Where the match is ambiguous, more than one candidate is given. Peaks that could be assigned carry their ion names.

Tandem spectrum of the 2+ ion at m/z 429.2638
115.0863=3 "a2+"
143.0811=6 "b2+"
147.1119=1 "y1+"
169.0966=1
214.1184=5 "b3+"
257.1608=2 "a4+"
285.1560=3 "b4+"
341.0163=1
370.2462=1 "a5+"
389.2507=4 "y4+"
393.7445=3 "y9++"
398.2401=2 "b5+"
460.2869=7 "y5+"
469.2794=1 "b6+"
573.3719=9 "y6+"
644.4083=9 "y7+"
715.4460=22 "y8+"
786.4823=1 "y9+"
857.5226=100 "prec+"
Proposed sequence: AAAALAGGKK (prob. 0.99)
Formula: C37H68N12O11; Calculated mass: 856.5131 Da; Precursor error: -0.0 ppm; Explained intensity: 99%; Backbone bonds with an ion: 7 of 9; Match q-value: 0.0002; Measured neutral mass: 856.513 Da

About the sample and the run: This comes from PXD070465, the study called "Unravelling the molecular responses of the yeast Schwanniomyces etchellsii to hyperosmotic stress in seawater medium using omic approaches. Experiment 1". The peptides result from digestion with trypsin. The peptides were measured on TripleTOF 6600+.